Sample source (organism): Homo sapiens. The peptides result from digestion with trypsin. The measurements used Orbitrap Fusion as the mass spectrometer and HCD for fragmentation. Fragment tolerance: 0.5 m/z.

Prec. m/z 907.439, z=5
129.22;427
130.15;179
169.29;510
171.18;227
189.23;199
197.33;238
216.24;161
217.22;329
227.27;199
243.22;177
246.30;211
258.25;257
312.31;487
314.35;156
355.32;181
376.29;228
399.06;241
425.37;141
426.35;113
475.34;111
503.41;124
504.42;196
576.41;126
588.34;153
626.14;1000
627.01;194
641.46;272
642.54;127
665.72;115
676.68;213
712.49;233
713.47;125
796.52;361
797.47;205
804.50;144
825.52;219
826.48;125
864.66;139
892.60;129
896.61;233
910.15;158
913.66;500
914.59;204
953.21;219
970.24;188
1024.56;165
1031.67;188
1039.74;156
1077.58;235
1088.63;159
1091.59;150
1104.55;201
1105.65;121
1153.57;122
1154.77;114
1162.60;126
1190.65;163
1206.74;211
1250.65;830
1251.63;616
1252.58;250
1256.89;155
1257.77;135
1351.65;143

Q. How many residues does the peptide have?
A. 40 residues in total.

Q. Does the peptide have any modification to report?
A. No.

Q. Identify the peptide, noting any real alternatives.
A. {"TDPVDIYKSWVNQMESQTGEASKLPYDVTPEQALAHEEVK": 0.99}

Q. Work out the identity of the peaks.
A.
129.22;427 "y1-H2O"
130.15;179 "?"
169.29;510 "?"
171.18;227 "?"
189.23;199 "a2"
197.33;238 "?"
216.24;161 "?"
217.22;329 "b2"
227.27;199 "?"
243.22;177 "?"
246.30;211 "y2"
258.25;257 "?"
312.31;487 "?"
314.35;156 "b3"
355.32;181 "?"
376.29;228 "?"
399.06;241 "?"
425.37;141 "?"
426.35;113 "?"
475.34;111 "?"
503.41;124 "?"
504.42;196 "y4"
576.41;126 "?"
588.34;153 "?"
626.14;1000 "y11(2+)"
627.01;194 "?"
641.46;272 "y5 or b6"
642.54;127 "?"
665.72;115 "?"
676.68;213 "y12(2+)"
712.49;233 "y6"
713.47;125 "y6 iso1"
796.52;361 "?"
797.47;205 "?"
804.50;144 "b7"
825.52;219 "y7"
826.48;125 "y7 iso1"
864.66;139 "?"
892.60;129 "?"
896.61;233 "y8"
910.15;158 "y25(3+)"
913.66;500 "y16(2+)"
914.59;204 "?"
953.21;219 "y26(3+)"
970.24;188 "y17(2+)"
1024.56;165 "y9"
1031.67;188 "?"
1039.74;156 "?"
1077.58;235 "y29(3+) or y19(2+)"
1088.63;159 "?"
1091.59;150 "?"
1104.55;201 "?"
1105.65;121 "?"
1153.57;122 "y10"
1154.77;114 "?"
1162.60;126 "?"
1190.65;163 "b21(2+)"
1206.74;211 "?"
1250.65;830 "y11"
1251.63;616 "y11 iso1"
1252.58;250 "?"
1256.89;155 "y23(2+)"
1257.77;135 "?"
1351.65;143 "?"

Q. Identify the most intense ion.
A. m/z 626.14 represents y11(2+), namely the last 11 residues (PEQALAHEEVK), charge 2+.

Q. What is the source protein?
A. Ras GTPase-activating-like protein IQGAP1 (IQGAP1, P46940), residues 1089 to 1128.

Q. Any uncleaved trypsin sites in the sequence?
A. The number of missed sites is 2: after K8 and K23.